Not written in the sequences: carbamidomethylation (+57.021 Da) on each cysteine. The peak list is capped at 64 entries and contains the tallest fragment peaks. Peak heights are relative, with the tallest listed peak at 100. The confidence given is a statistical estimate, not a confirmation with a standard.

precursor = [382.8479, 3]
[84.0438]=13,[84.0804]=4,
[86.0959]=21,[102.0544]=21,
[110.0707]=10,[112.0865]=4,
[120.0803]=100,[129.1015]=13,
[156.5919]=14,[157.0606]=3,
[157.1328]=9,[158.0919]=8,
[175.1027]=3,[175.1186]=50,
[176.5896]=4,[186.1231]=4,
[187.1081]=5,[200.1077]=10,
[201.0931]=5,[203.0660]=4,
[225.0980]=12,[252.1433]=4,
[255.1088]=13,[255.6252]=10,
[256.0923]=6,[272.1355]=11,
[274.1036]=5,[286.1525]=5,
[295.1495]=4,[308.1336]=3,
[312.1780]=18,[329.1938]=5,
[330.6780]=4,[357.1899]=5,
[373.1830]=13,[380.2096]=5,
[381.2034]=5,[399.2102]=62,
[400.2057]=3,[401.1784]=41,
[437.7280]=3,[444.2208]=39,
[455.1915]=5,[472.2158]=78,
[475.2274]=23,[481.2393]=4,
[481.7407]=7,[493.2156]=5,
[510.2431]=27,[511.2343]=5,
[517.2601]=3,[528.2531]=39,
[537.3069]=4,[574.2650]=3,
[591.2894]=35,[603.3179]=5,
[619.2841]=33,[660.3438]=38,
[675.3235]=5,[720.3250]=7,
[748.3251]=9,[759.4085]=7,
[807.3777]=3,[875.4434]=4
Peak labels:
84.0438  imm. E-H2O
102.0544  imm. E
110.0707  imm. H
112.0865  imm. R-NH3
120.0803  imm. F
156.5919  y2^2
158.0919  y1-NH3
175.1186  y1
200.1077  y3^2
201.0931  b3^2
225.0980  SH internal
255.1088  b2-NH3
255.6252  y4-H2O^2
272.1355  b2
286.1525  RE internal
295.1495  y2-NH3
312.1780  y2
357.1899  REA internal
373.1830  a3
381.2034  y3-H2O
399.2102  y3
401.1784  b3
444.2208  a4
455.1915  b4-NH3
472.2158  b4
510.2431  y4-H2O
528.2531  y4
591.2894  a5
619.2841  b5
675.3235  y5
748.3251  b6
Proposed peptide: DREAFESHR (high, 99%)
Mods: none
Theoretical neutral mass: 1145.5214 Da
Error: +0.4 ppm
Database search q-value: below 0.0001
Neutral mass: 1145.522 Da
Order not fixed by the main ion series: D1-R2
Looks chimeric with: LASDVGKGNER/3 at m/z 382.54, with y4 475.2274, y5 603.3179, y6 660.3438, y7 759.4085

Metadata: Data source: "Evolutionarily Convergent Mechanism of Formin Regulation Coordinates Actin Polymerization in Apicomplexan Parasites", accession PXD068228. Organism: Toxoplasma gondii ME49. The protein sample was treated with trypsin for digestion. The data come from Orbitrap Eclipse.